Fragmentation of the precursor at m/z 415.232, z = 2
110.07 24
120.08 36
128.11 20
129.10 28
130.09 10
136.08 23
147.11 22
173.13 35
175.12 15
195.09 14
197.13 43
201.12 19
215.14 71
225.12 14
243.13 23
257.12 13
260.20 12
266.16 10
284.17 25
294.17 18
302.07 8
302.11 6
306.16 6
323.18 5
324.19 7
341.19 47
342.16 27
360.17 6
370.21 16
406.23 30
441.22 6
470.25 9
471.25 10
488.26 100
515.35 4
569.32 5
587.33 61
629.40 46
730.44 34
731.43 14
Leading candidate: ELVFGHK
Confidence in the match: 99%
Chemical formula: C39H60N10O10
Explained intensity: 65%
Bonds covered: 5 of 6
Measured neutral mass: 828.449 Da
Order not shown by the fragments: E1-L2
Fragment matches:
110.07,imm H
120.08,imm F
129.10,y1-H2O
130.09,y1-NH3
147.11,y1
195.09,int. GH
215.14,a2
225.12,b2-H2O
243.13,b2
266.16,y2-H2O
284.17,y2
294.17,y5^2
323.18,y3-H2O
324.19,b3-H2O
341.19,y3
342.16,int. FGH
406.23,prec-H2O^2
441.22,int. VFGH
470.25,y4-H2O
471.25,b4-H2O
488.26,y4
587.33,y5

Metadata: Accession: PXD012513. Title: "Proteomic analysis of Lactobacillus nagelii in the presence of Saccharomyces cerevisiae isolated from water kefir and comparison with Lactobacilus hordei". Protein digestion was performed with trypsin. Tandem mass spectra were obtained on Q Exactive HF by means of HCD fragmentation.